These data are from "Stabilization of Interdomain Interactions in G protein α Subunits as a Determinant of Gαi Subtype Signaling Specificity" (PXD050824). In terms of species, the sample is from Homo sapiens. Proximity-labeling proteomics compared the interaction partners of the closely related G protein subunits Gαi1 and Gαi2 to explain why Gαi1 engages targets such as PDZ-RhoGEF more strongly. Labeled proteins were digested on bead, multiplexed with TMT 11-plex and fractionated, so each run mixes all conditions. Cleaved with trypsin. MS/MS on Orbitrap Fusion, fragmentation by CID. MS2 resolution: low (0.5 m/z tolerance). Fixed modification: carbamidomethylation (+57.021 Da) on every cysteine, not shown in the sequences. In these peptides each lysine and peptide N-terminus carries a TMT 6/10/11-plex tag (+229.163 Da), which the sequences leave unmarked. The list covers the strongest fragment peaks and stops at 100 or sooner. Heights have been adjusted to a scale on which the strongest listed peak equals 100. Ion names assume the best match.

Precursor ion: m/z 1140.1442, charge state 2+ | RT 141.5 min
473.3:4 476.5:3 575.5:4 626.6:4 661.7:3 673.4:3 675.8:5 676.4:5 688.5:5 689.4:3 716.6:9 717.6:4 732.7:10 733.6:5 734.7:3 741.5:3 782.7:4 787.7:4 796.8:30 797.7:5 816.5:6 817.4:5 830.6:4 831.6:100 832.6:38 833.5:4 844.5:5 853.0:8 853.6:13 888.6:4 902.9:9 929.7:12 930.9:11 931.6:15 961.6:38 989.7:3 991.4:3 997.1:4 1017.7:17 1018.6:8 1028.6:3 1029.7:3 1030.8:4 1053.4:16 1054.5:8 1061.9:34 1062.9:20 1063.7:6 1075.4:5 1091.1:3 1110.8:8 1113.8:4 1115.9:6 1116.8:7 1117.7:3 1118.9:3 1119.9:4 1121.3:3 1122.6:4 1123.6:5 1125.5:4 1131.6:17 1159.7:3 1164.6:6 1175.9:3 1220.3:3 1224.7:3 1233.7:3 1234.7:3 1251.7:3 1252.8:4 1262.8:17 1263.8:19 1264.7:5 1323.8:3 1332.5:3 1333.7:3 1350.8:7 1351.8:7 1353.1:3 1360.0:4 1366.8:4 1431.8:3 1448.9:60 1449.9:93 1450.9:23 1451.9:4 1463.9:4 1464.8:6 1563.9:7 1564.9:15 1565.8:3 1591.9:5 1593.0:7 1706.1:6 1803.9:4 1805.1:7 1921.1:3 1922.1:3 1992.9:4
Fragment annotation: {"476.5": "y4", "575.5": "y5 +V", "688.5": "y6 +L", "816.5": "y7 +Q", "929.7": "y8 +L", "1028.6": "y9 +V", "1262.8": "y11 +FS", "1448.9": "y13 +GE", "1921.1": "y15 +KD", "716.6": "b2 +EK", "831.6": "b3 +D", "888.6": "b4 +G", "1017.7": "b5 +E", "1164.6": "b6 +F", "1251.7": "b7 +S", "1350.8": "b8 +V", "1463.9": "b9 +L", "732.7": "b9++", "1591.9": "b10 +Q", "796.8": "b10++", "902.9": "b12++ +LV", "1053.4": "b15++ +GML", "1431.8": "y13-NH3", "1233.7": "b7-H2O", "1234.7": "b7-NH3", "1333.7": "b8-NH3", "989.7": "a5", "689.4": "y6 M+1", "717.6": "b2 M+1", "832.6": "b3 M+1", "1018.6": "b5 M+1", "1351.8": "b8 M+1", "1922.1": "y15 M+1"}
Interpretation: EKDGEFSVLQLVGMLR [99%]
Modifications: only the fixed ones | Calculated mass: 2278.2761 Da | Share of listed intensity explained: 43% | Cleavages seen: 13 of 15 | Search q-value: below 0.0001 | Organism: Homo sapiens | Order not shown by the fragments: G13-L15